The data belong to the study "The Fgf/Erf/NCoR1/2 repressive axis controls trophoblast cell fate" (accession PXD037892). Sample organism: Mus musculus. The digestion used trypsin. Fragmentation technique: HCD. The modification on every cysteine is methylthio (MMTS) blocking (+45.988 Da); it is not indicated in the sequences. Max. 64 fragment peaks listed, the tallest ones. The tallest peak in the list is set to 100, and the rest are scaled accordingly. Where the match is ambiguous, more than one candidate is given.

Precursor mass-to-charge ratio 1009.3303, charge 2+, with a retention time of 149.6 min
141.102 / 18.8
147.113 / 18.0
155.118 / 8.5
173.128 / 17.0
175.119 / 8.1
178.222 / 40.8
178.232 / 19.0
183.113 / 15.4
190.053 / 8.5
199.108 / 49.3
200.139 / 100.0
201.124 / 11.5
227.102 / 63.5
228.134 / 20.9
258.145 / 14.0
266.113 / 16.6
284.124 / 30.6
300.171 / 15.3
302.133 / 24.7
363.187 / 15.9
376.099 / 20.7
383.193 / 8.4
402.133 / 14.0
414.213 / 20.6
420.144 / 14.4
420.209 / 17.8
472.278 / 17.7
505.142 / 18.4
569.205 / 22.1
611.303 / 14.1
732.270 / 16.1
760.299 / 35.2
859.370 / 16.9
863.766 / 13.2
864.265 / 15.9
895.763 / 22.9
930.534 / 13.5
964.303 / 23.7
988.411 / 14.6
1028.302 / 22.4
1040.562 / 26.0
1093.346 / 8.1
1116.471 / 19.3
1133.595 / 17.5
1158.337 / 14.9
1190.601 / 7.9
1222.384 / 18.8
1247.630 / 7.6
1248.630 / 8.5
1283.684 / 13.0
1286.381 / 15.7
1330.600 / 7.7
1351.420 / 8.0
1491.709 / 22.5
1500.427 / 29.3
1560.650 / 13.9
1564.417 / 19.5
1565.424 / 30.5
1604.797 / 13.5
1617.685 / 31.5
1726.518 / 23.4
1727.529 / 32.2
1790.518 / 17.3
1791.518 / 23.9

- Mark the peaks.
  a2	200.139
y14-CH4SO 13C	1727.529
y12 13C	1565.424
y12-CH4SO	1500.427
y14 13C	1791.518
y8-CH4SO	964.303
y14-CH4SO	1726.518
y14++	895.763
y8	1028.302
y5	569.205
b2	228.134
PEC internal	376.099
y12	1564.417
y10-CH4SO	1222.384
PECE internal	505.142
y1	147.113
y4	420.209
y14	1790.518
b6	732.270
y14-CH4SO++ 13C	864.265
b10	1286.381
y2-H2O	258.145
y14-CH4SO++	863.766
y9-CH4SO	1093.346
y11-CH4SO	1351.420

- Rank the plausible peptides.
  NIPECEEECM(ox)YCSGEK (prob. 0.99)

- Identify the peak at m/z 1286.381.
  m/z 1286.381 corresponds to b10, i.e. the first 10 residues (NIPECEEECM), charge 1+.

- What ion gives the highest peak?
  The signal at m/z 200.139 is annotated a2: the first 2 residues (NI), charge 1+, minus CO.

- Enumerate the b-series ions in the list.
  b2, b6 and b10.